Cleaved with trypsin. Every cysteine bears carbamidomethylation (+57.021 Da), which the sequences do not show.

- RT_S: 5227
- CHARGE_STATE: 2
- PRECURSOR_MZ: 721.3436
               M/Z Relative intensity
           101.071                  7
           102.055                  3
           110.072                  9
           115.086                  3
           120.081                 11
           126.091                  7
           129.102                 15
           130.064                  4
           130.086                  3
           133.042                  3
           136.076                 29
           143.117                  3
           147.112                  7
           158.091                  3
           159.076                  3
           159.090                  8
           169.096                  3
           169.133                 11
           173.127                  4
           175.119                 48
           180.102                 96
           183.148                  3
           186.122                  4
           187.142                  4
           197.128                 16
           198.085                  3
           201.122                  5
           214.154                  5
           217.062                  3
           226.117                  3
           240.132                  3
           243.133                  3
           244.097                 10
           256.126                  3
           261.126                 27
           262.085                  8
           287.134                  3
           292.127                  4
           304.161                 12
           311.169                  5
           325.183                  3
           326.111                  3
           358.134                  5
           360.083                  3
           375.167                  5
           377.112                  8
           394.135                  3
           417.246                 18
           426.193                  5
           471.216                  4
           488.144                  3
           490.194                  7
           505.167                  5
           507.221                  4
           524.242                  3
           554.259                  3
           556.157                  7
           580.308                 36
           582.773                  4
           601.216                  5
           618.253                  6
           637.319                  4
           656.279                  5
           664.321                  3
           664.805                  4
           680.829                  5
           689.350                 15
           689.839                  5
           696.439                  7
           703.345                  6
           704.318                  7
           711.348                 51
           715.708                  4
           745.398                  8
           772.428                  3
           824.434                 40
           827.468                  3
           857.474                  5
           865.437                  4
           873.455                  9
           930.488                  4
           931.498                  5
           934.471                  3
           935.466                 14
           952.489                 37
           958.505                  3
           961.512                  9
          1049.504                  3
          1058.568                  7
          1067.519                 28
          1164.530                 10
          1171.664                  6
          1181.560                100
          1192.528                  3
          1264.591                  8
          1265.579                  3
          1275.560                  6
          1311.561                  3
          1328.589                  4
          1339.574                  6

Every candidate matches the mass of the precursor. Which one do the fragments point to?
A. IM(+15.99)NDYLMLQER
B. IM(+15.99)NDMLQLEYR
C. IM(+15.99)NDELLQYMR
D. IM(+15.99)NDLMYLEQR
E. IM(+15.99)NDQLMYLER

E, IM(+15.99)NDQLMYLER. How many b and y ions match? 10 for A, 10 for B, 9 for C, 9 for D and 15 for E.

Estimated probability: 99%
Identified fragments:
- Imm-Q, 101.071
- Imm-E, 102.055
- Imm-Y, 136.076
- y1-NH3, 158.091
- y1, 175.119
- b2-CH4SO, 197.128
- internal-LE, 243.133
- b2, 261.126
- internal-M(+15.99)N, 262.085
- y2-NH3, 287.134
- y2, 304.161
- b3-CH4SO, 311.169
- internal-NDQ, 358.134
- b3, 375.167
- internal-M(+15.99)ND, 377.112
- y3, 417.246
- internal-NDQL, 471.216
- b4, 490.194
- internal-M(+15.99)NDQ, 505.167
- b5-CH4SO, 554.259
- y4, 580.308
- y9-NH3^2+, 582.773
- b5, 618.253
- y10^2+, 664.805
- y5, 711.348
- y6, 824.434
- y7-H2O, 934.471
- y7-NH3, 935.466
- y7, 952.489
- y8-H2O, 1049.504
- y8, 1067.519
- y9-NH3, 1164.530
- y9, 1181.560
- y10-CH4SO, 1264.591
- y10-NH3, 1311.561
- y10, 1328.589